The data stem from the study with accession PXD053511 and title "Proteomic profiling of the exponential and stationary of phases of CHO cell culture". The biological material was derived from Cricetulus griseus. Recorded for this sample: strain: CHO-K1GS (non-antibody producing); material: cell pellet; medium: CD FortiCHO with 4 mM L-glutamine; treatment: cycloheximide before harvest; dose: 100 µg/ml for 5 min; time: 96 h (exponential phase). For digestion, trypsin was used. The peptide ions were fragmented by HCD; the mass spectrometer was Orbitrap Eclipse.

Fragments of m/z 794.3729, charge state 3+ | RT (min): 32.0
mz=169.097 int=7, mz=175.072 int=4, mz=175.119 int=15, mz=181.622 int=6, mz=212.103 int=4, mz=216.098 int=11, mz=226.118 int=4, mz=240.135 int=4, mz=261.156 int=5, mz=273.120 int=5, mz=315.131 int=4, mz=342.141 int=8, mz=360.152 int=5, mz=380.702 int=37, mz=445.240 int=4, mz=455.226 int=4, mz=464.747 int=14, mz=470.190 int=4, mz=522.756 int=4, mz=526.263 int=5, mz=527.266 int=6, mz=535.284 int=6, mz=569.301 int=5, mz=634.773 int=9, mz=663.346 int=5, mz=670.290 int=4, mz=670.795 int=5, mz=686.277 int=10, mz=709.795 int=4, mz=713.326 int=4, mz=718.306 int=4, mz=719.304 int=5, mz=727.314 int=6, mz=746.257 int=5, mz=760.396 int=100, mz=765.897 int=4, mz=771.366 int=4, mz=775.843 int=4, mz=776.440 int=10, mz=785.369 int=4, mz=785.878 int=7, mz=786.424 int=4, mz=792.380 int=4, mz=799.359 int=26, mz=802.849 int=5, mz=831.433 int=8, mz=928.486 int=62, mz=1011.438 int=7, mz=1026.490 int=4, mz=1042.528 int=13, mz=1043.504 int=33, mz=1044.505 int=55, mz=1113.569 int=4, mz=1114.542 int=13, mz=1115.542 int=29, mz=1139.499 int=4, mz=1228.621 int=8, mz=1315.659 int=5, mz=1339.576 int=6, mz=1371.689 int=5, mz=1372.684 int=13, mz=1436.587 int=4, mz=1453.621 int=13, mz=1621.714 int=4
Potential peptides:
#1 SSSSEAHIPDQEANPAPQTSATR | near certain, 99%
Molecular formula: C96H153N31O40; Mass error: +3.3 ppm; Cleavages seen: 13 of 22; Measured neutral mass: 2380.097 Da
Labelled peaks: int PA (169.097), b_2 (175.072), y_1 (175.119), int NP (212.103), int PQ (226.118), int EAN (315.131), y_7++ (380.702), y_9++ (464.747), int PDQE (470.190), y_5 (535.284), b_12++ (634.773), y_6 (663.346), b_13++ (670.290), b_13++ iso1 (670.795), b_7 (686.277), b_14-H2O++ (718.306), b_14++ (727.314), y_7 (760.396), a_8 (771.366), b_15++ (775.843), b_8 (799.359), b_16-NH3++ (802.849), y_8 (831.433), y_9 (928.486), b_10 (1011.438), y_10 (1042.528), y_11 (1113.569), b_11 (1139.499), b_13 (1339.576), b_14-NH3 (1436.587), b_14 (1453.621), b_16 (1621.714)
Probable second peptide in the scan: SQGSIAPEEEQVANK, 2+, precursor 793.89. Ions: b_2 (216.098), y_2 (261.156), b_3 (273.120), b_4 (360.152), y_9 (1043.504), y_10 (1114.542)